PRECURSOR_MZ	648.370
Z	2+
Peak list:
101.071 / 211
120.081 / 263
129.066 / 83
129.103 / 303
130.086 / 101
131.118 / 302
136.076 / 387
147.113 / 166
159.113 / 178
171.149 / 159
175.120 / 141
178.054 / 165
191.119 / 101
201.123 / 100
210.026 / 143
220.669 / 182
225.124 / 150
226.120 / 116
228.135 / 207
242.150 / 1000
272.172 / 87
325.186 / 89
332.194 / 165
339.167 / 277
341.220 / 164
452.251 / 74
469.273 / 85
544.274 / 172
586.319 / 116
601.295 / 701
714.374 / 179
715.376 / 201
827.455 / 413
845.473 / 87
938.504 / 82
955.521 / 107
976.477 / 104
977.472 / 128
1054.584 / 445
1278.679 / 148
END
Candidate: IQVQLIGPDGQK
Chance of being right: 99%
Runners-up: none
Mods: none
Elemental formula: C57H98N16O18
Monoisotopic mass: 1294.7245 Da
Explained intensity: 57%
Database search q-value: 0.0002
Order not fixed by the main ion series: I1-Q2, P8-D9, G10-Q11
Fragment assignments: 101.071 is Q immonium; 129.103 is y1-H2O; 130.086 is y1-NH3; 147.113 is y1; 225.124 is b2-NH3; 228.135 is int QV; 242.150 is b2; 332.194 is y3; 341.220 is b3; 452.251 is b4-NH3; 469.273 is b4; 544.274 is y5; 601.295 is y6; 714.374 is y7; 827.455 is y8; 938.504 is y9-NH3; 955.521 is y9; 1054.584 is y10

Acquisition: Proteolysis was carried out with trypsin. For these measurements the instrument was Orbitrap Fusion. Where isotope peaks gave a fragment's charge, it was converted to its singly charged m/z.